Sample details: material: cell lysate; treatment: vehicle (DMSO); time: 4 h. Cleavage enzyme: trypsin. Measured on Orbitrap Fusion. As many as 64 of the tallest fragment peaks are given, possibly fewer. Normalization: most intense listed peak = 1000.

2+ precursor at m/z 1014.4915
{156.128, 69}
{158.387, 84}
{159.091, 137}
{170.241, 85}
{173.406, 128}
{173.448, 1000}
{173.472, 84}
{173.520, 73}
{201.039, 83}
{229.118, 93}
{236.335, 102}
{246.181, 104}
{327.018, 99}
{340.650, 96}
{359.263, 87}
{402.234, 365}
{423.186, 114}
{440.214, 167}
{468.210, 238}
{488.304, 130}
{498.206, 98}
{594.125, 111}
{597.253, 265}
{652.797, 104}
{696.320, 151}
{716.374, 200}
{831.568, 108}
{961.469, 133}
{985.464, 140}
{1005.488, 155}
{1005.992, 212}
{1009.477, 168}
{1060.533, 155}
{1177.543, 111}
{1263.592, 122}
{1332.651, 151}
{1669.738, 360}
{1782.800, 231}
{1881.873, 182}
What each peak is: 246.181 is y2; 359.263 is y3; 488.304 is y4; 1332.651 is y11; 716.374 is y12²⁺; 468.210 is b4; 597.253 is b5; 696.320 is b6; 1669.738 is b14; 1782.800 is b15; 1881.873 is b16; 440.214 is a4; 1005.488 is parent-H2O²⁺; 1005.992 is parent-NH3²⁺
Peptide call: [Gln->pyro-Glu]-QENIEVSDERLDEEIVK, probability 90%
Modified residues: cyclisation to pyroglutamate on the N-terminus
Precursor error: -0.5 ppm
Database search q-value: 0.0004
Taxon: [Clostridium] asparagiforme
Neutral mass: 2026.968 Da